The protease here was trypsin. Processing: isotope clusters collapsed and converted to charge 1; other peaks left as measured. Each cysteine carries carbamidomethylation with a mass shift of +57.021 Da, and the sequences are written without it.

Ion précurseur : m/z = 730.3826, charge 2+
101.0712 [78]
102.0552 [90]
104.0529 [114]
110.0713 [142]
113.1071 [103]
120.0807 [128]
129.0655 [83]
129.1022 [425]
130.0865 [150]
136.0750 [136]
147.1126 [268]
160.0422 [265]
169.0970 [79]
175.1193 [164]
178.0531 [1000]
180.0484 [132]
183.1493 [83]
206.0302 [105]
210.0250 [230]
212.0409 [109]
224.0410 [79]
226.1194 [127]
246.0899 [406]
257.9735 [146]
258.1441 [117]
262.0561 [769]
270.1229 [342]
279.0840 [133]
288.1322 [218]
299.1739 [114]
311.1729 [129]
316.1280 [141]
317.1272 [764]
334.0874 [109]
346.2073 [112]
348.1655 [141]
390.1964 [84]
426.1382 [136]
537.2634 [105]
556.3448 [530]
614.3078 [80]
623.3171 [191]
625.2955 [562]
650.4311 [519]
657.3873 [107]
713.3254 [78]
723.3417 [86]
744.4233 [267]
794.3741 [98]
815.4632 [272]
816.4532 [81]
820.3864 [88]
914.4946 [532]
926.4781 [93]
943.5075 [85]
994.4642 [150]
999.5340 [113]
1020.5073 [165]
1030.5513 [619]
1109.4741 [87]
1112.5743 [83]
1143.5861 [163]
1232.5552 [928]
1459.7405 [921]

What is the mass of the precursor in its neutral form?
1458.751 Da = 2 × (m/z − 1.00728).

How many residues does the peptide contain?
14 residues in total.

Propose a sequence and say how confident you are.
1. MNALSQASTPLAQK (near certain, 99%)

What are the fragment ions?
101.07: immonium Q; 104.05: immonium M; 129.10: y1-H2O+; 130.09: y1-NH3+; 147.11: y1+; 246.09: b2+; 258.14: y2-NH3+; 317.13: b3+; 346.21: y3+; 556.34: y5+; 657.39: y6+; 744.42: y7+; 815.46: y8+; 1030.55: y10+

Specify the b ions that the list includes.
b2 and b3.

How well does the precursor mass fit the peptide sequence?
Using the theoretical m/z of 730.3823, one obtains an error of +0.4 ppm.

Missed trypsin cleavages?
There are none.